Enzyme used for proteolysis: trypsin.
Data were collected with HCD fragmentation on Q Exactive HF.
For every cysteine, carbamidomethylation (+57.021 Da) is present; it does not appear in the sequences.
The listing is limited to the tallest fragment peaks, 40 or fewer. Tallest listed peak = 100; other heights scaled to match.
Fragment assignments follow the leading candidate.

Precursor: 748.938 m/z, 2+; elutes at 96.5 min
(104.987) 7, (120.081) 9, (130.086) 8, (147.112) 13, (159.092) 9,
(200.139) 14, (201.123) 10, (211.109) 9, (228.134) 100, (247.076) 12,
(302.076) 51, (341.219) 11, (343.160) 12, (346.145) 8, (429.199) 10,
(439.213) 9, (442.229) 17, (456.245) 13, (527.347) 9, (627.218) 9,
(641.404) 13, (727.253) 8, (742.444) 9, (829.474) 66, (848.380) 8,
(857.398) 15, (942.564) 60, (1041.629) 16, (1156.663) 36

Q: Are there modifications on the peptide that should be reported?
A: The answer is no.

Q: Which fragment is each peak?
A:
ion	m/z
y1	147.11
y5	527.35
y6	641.40
y7	742.44
y8	829.47
y9	942.56
y10	1041.63
y11	1156.66
b2	228.13
b3	341.22
b4	456.25
y1-NH3	130.09
b2-NH3	211.11
b4-NH3	439.21
a2	200.14
LS internal	201.12
NLD internal	343.16
NLDV internal	442.23

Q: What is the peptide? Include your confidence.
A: INLDVLSTNPVAIK - 99%

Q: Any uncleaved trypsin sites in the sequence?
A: None were missed.

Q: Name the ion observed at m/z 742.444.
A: m/z 742.444 represents y7, namely the last 7 residues (TNPVAIK), charge 1+.

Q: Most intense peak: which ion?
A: m/z 228.134 = b2; the first 2 residues (IN), charge 1+.

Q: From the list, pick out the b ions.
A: b2, b3 and b4.